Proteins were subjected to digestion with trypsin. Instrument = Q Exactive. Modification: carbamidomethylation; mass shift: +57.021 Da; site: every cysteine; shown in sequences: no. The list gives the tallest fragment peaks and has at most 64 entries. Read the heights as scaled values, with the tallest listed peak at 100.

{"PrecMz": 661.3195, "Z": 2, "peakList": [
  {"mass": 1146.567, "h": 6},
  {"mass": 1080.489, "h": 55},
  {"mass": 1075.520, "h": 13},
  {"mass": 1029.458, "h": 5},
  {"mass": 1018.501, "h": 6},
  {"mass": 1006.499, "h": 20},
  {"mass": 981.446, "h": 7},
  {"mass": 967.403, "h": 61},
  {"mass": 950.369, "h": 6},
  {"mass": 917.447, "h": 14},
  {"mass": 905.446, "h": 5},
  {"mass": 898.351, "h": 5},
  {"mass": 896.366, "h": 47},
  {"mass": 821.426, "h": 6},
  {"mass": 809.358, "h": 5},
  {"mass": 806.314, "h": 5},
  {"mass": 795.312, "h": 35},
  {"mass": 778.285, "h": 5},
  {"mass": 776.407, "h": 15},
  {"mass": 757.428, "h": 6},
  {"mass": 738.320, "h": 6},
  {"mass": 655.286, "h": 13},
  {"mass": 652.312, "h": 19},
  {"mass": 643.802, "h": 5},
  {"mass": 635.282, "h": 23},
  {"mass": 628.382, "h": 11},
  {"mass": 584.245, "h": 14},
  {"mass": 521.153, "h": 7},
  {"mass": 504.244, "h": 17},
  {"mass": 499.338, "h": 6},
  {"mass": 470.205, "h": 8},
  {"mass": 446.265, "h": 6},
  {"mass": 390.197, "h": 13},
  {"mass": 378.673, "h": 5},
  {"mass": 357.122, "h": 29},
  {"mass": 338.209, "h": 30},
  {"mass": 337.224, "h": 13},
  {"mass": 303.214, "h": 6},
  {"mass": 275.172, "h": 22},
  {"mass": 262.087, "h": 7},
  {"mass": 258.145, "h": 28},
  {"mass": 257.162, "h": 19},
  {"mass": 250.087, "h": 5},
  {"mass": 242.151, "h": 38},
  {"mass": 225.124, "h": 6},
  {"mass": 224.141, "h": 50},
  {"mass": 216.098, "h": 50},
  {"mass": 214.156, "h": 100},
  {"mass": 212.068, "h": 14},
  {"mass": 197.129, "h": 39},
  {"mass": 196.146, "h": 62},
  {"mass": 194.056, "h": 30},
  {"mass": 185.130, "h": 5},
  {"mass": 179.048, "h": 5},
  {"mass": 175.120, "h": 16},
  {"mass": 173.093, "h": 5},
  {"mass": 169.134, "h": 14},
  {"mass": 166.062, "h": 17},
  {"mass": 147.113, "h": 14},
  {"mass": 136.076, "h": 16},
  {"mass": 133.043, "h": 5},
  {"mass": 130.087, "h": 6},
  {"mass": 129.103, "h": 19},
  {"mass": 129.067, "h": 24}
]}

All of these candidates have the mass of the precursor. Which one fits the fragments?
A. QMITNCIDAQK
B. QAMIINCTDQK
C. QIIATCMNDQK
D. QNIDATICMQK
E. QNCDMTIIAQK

The answer is C. Matched ions (b and y): 2 for A, 3 for B, 10 for C, 2 for D and 2 for E.

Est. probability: 0.99
Peak assignments: a2 214.156; y8 967.403; y9 1080.489; b2-H2O 224.141; y7 896.366; b2 242.151; y6 795.312; b3-NH3 338.209; y2-NH3 258.145; y5 635.282; y2 275.172; y2-H2O 257.162; y1-H2O 129.103; parent-H2O 2+ 652.312; y4 504.244; y1 147.113; y3 390.197; b3-H2O 337.224; int CMND 521.153; int TC 262.087; y1-NH3 130.087; b2-NH3 225.124; y8-NH3 950.369; int AT 173.093; b9-H2O 1029.458; Imm-C(cam) 133.043; int IA 185.130; y6-NH3 778.285